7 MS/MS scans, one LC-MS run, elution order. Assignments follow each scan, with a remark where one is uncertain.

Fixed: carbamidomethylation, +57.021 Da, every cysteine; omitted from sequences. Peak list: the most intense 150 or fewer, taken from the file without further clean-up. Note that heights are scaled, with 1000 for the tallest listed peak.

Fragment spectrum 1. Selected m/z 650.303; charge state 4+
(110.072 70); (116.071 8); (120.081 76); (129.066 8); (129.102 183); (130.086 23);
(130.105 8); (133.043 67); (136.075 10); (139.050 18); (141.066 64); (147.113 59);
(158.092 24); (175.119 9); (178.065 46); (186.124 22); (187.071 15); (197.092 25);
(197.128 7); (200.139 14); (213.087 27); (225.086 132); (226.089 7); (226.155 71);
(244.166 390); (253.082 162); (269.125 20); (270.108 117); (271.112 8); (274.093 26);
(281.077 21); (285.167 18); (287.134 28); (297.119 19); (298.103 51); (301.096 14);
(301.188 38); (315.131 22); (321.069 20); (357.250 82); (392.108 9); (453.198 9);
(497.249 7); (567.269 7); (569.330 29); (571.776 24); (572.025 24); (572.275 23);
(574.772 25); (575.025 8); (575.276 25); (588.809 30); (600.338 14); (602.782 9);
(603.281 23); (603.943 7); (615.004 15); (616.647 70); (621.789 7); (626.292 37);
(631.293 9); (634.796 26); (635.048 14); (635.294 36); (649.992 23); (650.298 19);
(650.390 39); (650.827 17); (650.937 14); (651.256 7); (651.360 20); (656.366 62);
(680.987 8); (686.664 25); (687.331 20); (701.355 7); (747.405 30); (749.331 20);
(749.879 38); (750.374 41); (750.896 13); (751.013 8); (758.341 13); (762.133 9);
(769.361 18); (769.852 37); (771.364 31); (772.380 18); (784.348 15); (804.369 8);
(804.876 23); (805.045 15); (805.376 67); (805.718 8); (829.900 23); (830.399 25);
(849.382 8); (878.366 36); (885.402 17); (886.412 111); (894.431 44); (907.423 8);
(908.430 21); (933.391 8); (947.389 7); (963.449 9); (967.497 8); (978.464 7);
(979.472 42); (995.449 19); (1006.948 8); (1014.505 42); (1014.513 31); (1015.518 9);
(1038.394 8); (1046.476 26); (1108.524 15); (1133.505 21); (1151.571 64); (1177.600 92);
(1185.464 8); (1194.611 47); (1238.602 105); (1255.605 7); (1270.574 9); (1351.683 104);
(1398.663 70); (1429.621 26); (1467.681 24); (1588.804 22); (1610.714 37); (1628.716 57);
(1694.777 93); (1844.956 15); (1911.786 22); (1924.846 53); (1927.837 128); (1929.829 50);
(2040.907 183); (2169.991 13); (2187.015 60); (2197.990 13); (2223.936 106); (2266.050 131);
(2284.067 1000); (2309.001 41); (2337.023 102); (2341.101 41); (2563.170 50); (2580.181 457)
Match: unidentified
Neutral mass: 2597.183 Da

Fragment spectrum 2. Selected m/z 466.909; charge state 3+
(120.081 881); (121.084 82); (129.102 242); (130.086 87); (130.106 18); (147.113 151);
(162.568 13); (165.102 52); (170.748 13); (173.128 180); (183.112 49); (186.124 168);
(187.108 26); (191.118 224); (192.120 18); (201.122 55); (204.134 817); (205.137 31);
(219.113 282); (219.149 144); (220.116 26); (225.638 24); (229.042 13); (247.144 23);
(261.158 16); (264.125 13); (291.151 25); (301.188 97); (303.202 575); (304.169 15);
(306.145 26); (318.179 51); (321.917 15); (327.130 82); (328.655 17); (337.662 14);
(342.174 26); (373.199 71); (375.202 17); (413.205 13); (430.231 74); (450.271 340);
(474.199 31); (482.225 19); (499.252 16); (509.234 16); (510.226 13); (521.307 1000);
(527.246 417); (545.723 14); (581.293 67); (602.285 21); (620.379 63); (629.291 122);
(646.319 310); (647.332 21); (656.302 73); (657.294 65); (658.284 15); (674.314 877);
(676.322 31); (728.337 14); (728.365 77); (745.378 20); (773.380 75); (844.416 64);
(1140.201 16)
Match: no peptide assigned
Neutral mass: 1397.705 Da

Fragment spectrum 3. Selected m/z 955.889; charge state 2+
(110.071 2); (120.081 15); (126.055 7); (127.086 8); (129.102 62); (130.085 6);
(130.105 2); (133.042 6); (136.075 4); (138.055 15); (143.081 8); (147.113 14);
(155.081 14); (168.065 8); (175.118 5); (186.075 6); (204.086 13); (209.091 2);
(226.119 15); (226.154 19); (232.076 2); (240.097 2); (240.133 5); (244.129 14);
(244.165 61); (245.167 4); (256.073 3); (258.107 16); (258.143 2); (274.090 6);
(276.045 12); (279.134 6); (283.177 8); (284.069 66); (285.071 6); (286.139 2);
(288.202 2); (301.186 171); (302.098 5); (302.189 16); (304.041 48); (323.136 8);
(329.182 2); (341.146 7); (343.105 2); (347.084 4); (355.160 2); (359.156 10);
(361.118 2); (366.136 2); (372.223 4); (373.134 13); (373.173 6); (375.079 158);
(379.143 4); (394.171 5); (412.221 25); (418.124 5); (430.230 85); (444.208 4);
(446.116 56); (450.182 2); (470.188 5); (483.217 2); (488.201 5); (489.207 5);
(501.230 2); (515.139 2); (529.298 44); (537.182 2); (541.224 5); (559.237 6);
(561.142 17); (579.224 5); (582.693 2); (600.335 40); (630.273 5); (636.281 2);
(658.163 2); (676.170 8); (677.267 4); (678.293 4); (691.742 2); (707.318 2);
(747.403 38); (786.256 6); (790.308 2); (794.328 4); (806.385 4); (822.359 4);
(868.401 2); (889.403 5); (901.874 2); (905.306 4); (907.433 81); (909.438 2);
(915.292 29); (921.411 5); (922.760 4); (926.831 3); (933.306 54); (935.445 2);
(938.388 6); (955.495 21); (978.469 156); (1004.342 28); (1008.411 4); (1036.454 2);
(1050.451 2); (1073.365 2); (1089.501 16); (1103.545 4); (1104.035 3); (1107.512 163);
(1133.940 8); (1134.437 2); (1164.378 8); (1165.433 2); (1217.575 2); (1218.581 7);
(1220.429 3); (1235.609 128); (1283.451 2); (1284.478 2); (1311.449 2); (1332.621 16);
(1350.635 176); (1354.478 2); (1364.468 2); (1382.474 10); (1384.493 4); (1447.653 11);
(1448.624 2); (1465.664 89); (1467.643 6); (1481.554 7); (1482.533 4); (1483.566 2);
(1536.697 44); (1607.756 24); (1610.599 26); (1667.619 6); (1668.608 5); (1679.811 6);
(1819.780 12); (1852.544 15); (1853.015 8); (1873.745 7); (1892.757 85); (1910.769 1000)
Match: none found
Neutral mass: 1909.763 Da

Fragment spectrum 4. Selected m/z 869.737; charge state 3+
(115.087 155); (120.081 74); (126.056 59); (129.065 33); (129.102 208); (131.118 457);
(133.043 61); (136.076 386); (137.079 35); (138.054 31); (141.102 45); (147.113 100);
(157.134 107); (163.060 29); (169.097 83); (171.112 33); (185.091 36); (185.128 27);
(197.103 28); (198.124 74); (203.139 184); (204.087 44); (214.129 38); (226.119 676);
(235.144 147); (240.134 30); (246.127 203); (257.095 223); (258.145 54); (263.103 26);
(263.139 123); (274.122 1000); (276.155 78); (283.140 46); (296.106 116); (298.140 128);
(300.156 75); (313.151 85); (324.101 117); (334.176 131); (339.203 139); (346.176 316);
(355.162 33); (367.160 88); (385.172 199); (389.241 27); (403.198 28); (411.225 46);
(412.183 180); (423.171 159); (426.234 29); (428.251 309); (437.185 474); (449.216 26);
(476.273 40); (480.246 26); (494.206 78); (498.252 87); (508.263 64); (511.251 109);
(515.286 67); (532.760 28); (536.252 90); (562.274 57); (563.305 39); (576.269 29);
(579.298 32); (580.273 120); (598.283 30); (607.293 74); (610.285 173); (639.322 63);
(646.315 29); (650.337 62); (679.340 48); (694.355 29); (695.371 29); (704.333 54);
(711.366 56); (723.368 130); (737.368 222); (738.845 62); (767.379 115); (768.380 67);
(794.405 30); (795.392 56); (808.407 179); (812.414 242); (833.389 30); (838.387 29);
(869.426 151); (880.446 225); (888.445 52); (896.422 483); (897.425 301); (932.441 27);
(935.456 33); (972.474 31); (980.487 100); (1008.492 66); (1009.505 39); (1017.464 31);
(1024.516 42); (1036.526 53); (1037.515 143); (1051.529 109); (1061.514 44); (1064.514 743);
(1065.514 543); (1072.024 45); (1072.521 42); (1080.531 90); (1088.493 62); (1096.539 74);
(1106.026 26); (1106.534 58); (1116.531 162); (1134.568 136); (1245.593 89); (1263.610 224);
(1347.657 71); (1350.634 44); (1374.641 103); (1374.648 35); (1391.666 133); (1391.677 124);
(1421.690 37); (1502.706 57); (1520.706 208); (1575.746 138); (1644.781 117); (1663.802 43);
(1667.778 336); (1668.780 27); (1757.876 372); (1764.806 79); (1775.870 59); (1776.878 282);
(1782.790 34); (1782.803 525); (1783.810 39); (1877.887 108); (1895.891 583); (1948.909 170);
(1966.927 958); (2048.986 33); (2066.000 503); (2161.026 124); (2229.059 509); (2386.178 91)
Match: not identified
Neutral mass: 2606.189 Da

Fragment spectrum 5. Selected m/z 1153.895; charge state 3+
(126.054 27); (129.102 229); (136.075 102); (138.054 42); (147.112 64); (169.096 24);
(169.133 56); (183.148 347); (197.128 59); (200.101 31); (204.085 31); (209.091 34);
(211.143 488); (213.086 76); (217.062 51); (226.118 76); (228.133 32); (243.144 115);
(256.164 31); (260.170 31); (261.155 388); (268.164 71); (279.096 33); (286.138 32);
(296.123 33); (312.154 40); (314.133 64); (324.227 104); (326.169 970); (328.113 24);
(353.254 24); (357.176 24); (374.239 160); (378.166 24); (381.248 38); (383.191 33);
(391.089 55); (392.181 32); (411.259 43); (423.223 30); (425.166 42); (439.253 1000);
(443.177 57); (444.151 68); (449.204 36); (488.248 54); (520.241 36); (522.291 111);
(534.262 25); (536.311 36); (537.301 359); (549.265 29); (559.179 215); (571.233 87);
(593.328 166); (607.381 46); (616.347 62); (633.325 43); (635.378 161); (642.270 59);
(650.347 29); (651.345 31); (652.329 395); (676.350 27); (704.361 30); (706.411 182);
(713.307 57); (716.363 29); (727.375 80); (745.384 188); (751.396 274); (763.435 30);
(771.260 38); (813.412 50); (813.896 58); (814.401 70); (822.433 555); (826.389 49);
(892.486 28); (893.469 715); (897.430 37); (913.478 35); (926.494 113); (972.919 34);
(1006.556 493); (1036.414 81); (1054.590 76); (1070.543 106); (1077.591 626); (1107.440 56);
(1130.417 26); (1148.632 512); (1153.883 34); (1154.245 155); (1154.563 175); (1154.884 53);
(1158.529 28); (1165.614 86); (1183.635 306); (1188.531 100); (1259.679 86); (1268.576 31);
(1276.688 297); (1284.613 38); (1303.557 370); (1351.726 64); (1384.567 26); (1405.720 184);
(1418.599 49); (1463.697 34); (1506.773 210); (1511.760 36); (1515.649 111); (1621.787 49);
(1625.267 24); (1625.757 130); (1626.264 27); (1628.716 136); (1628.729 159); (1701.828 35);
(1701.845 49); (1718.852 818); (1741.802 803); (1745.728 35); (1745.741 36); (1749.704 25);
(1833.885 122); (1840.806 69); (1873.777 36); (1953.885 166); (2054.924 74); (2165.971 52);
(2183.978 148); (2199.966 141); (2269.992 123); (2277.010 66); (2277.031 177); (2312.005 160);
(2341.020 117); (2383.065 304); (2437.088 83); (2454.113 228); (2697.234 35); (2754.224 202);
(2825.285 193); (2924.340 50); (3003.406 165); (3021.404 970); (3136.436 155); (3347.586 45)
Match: unknown
Neutral mass: 3458.663 Da

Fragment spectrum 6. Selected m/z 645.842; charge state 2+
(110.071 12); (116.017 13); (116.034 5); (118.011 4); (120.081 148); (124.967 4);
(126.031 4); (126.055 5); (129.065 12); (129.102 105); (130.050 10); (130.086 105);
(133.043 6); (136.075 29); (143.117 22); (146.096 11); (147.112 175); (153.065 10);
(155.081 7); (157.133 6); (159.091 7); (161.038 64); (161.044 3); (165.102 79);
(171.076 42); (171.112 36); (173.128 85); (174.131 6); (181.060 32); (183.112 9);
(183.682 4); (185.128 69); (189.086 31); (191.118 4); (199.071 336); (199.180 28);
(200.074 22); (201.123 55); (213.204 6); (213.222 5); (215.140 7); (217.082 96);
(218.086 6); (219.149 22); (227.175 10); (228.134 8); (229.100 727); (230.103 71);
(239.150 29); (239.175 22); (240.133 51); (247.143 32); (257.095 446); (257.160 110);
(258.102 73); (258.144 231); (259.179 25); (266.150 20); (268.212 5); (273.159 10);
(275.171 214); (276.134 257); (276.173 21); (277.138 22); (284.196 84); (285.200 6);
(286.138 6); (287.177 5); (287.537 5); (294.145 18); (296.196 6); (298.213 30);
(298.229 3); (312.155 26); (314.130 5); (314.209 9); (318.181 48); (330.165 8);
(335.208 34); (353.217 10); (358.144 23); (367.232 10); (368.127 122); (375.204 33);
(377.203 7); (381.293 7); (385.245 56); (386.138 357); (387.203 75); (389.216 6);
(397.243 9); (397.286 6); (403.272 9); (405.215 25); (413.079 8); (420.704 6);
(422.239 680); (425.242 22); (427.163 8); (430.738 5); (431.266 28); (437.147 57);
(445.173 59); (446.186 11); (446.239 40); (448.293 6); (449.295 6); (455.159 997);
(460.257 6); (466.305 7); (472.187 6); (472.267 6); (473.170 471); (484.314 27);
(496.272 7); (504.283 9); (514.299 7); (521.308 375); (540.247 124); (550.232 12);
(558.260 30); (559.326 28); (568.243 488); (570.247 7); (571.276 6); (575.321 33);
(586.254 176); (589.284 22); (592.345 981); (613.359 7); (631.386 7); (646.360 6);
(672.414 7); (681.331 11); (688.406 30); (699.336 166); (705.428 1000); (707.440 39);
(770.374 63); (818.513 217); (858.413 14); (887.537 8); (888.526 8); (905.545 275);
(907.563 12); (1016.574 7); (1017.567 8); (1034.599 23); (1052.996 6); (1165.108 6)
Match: no reliable match
Neutral mass: 1289.669 Da

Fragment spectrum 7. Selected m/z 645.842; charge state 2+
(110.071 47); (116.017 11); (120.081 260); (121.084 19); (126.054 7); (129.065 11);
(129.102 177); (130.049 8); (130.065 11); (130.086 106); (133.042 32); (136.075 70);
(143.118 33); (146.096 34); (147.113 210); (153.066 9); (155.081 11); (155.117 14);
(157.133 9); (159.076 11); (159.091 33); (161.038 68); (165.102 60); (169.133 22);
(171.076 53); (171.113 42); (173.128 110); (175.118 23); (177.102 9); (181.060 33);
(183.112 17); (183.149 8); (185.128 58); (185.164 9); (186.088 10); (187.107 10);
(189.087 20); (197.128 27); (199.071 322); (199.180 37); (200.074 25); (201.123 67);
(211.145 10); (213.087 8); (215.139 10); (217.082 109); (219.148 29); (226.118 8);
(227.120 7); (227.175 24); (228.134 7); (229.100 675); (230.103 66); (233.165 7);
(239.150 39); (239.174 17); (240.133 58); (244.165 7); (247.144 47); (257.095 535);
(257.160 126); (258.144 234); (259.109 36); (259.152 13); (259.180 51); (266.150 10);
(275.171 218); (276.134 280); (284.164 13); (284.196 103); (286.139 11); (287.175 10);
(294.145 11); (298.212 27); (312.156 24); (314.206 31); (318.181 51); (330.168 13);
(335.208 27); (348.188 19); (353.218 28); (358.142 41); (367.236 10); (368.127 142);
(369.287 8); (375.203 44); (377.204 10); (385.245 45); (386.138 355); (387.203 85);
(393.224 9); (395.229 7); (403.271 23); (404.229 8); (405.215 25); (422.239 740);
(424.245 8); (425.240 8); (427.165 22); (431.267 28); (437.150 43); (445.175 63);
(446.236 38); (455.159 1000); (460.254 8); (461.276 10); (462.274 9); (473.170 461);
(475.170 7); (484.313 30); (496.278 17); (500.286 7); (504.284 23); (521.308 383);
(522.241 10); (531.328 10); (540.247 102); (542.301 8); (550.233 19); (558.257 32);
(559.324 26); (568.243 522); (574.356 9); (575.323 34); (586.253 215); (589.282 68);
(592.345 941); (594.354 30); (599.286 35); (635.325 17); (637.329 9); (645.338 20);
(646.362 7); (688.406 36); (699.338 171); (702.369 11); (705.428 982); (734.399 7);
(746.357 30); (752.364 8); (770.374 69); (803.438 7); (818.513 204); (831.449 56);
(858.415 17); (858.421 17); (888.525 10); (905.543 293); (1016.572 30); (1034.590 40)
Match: no peptide assigned
Neutral mass: 1289.669 Da

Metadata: The sample derives from Homo sapiens. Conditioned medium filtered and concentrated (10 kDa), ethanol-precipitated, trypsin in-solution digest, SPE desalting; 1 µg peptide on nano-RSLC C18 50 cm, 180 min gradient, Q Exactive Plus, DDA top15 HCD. Proteolysis was carried out with trypsin.